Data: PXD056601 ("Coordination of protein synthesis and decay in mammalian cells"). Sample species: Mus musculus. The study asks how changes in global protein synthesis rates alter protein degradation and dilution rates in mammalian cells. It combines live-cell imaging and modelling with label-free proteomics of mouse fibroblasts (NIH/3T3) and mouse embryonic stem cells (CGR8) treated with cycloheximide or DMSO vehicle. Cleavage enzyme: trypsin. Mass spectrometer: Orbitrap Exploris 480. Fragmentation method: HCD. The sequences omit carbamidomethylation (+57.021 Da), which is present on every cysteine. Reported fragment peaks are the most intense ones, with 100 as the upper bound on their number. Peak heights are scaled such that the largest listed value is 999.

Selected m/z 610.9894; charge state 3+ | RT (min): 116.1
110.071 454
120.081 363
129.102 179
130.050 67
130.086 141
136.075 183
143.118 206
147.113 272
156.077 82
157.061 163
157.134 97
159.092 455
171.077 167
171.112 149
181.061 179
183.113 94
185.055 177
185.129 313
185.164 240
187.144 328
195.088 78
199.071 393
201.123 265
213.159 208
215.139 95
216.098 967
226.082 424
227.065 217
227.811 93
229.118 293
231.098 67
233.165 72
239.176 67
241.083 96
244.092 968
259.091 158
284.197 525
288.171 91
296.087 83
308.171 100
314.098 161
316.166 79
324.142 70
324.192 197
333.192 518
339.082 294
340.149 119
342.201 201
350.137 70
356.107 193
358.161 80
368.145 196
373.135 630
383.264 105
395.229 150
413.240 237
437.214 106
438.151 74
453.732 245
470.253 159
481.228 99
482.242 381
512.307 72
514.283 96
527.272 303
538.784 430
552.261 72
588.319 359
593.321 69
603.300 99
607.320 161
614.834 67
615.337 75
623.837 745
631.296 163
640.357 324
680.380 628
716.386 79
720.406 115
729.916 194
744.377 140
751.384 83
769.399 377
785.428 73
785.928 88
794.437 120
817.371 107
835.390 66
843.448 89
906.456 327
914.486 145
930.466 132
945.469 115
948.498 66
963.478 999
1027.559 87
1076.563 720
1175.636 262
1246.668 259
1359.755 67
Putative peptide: NEEVLAVLGHELGHWK
Probability: 99%
Modifications: none
Matched intensity: 75%
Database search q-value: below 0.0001
Peak identities: 110.07 is imm H | 129.10 is y1-H2O | 130.09 is y1-NH3 | 143.12 is internal-AV-CO | 147.11 is y1 | 157.13 is internal-LA-CO | 159.09 is imm W | 171.11 is internal-AV | 185.13 is internal-LA | 185.16 is internal-VL-CO | 195.09 is internal-GH | 201.12 is internal-EV-CO | 213.16 is internal-VL | 216.10 is a2 | 226.08 is b2-H2O | 227.07 is b2-NH3 | 229.12 is internal-EV | 231.10 is internal-EE-CO | 241.08 is internal-EE-H2O | 244.09 is b2 | 259.09 is internal-EE | 284.20 is internal-VLA | 308.17 is internal-LGH | 316.17 is y2-NH3 | 324.19 is internal-EVL-H2O | 333.19 is y2 | 340.15 is internal-EEV-H2O | 342.20 is internal-EVL | 356.11 is b3-NH3 | 358.16 is internal-EEV | 373.14 is b3 | 383.26 is internal-VLAV | 413.24 is internal-EVLA | 437.21 is internal-LGHE | 453.73 is y7²⁺ | 470.25 is y3 | 482.24 is y8²⁺ | 527.27 is y4 | 538.78 is y9²⁺ | 588.32 is y10²⁺ | 614.83 is y11-H2O²⁺ | 615.34 is y11-H2O²⁺+i | 623.84 is y11²⁺ | 640.36 is y5 | 680.38 is y12²⁺ | 729.92 is y13²⁺ | 751.38 is y6-H2O | 769.40 is y6 | 785.43 is y14-H2O²⁺ | 785.93 is y14-NH3²⁺ | 794.44 is y14²⁺ | 906.46 is y7 | 945.47 is y8-H2O | 963.48 is y8 | 1076.56 is y9 | 1175.64 is y10 | 1246.67 is y11 | 1359.76 is y12